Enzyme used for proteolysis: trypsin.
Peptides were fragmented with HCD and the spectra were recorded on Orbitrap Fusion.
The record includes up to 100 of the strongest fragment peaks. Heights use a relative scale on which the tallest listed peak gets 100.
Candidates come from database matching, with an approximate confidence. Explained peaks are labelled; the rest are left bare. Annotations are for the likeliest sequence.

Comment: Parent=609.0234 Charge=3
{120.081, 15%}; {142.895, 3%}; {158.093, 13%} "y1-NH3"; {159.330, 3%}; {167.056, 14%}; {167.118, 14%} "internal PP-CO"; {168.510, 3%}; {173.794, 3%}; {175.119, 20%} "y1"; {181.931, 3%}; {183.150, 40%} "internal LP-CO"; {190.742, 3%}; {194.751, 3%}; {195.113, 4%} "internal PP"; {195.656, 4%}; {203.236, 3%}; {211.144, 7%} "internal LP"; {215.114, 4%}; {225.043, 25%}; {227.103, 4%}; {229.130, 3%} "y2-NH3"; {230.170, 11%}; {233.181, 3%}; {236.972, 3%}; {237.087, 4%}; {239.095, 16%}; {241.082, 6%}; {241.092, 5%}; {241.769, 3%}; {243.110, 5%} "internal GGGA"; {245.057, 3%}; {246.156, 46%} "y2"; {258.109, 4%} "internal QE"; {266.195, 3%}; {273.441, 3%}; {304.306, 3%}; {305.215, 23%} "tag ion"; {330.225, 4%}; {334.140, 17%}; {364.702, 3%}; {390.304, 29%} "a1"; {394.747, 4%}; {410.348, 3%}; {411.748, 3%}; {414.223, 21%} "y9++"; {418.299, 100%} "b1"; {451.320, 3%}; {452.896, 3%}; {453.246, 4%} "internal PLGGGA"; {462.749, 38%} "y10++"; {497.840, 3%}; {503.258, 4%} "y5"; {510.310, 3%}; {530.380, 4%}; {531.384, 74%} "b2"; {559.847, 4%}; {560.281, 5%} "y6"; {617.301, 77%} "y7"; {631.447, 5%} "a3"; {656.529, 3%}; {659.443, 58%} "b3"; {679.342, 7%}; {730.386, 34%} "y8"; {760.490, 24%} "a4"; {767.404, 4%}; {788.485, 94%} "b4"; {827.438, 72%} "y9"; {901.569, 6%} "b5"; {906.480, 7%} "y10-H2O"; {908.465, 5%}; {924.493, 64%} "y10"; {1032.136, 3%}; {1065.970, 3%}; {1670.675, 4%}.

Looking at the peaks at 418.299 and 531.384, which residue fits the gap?
For a gap of 113.085, the match is leucine or isoleucine (L/I), with residue mass 113.084.

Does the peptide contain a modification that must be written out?
The answer is yes: a TMTpro tag on the N-terminus.

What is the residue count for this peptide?
Residue count: 15.

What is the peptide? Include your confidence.
(tmtpro)-ILQELPPLGGGAEAR
P(correct): 0.99

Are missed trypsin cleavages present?
Zero.

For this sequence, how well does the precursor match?
The calculated value is m/z 609.0216, and the resulting error is +2.9 ppm.

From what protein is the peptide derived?
LanC-like protein 3 (Lancl3, D3ZG98), residues 38 to 52; number of other genes with the same peptide: 1.

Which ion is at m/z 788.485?
At m/z 788.485 the ion is b4, which denotes the first 4 residues (ILQE), charge 1+.